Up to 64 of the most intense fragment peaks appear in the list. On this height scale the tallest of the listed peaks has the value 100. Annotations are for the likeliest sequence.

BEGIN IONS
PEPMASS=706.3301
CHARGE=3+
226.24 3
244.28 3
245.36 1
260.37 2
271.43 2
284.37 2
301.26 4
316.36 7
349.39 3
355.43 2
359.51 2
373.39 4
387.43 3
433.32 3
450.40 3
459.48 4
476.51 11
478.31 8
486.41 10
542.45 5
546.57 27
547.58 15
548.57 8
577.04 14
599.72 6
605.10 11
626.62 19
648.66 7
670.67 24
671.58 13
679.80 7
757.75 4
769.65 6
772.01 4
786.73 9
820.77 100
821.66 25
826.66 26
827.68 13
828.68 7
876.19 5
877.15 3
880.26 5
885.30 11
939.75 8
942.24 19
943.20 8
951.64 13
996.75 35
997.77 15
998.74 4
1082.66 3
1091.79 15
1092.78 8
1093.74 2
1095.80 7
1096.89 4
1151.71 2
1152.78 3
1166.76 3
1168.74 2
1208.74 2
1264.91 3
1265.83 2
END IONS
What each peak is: y9 (951.64), y9^2+ (476.51), y10 (1082.66), y14^2+ (772.01), y15^2+ (820.77), y16^2+ (885.30), y17^2+ (942.24), b3 (349.39), b4 (478.31), b10 (1166.76), y3-18 (387.43)
Top hit: YANEPFVDVMPAGSHPETR 0.90
Modifications: none | Formula: C93H137N25O30S | Calculated mass: 2115.9684 Da | Error: +0.0 ppm | Matched intensity: 29% | Bond coverage: 6 of 18 | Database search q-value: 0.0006 | Measured neutral mass: 2115.968 Da | Order taken from the database: Y1-A2, F6-V9, P11-R19

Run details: Proteins were cut into peptides with trypsin. Instrument | LTQ Orbitrap Velos. Fragment masses are of low resolution, good to about 0.5 m/z.